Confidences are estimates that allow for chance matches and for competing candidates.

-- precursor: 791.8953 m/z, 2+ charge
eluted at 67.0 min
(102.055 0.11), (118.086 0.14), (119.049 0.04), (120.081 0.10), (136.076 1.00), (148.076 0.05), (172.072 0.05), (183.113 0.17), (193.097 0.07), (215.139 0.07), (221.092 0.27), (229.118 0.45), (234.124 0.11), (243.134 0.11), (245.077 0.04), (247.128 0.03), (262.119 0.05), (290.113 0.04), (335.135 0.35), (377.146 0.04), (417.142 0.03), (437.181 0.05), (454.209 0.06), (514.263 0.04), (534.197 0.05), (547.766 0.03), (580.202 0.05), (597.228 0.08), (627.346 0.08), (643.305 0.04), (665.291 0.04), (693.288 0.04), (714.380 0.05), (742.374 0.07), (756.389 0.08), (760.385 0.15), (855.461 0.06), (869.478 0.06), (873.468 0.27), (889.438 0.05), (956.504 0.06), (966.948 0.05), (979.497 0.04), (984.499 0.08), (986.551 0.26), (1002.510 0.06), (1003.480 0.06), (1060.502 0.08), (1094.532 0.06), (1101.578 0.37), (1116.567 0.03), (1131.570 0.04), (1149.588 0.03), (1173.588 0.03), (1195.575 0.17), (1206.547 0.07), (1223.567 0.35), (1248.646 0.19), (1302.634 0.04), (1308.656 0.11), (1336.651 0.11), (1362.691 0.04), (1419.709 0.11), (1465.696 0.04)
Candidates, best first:
#1 YGNFDILRDELEV: 0.99
Mods: none
Chemical formula: C71H107N17O24
Theoretical neutral mass: 1581.7675 Da
Intensity explained: 80%
Bond coverage: 12 of 12
Identified fragments: imm(E) at 102.055, y1 at 118.086, imm(F) at 120.081, imm(Y) at 136.076, int. GN at 172.072, a2 at 193.097, int. EL-CO at 215.139, b2 at 221.092, y2-H2O at 229.118, int. NF-CO at 234.124, int. EL at 243.134, int. DE at 245.077, y2 at 247.128, int. NF at 262.119, b3 at 335.135, int. NFD at 377.146, int. LRDE at 514.263, b9^2 at 547.766, b5-NH3 at 580.202, b5 at 597.228, b6-NH3 at 693.288, y6-H2O at 742.374, y6 at 760.385, y7-H2O at 855.461, y7 at 873.468, b8 at 979.497, y8 at 986.551, b9 at 1094.532, y9 at 1101.578, a10 at 1195.575, b10-NH3 at 1206.547, b10 at 1223.567, y10 at 1248.646, a11 at 1308.656, b11 at 1336.651, y11 at 1362.691, y12 at 1419.709, b12 at 1465.696

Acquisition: The sample was obtained from Homo sapiens. Conditions of this sample: clinical group: histologically normal; time: adult; material: lung; extract: basic reversed-phase peptide fractionation; method: basic reversed-phase fractionation, LTQ Orbitrap Velos; fraction: 08. The fragments were produced by HCD.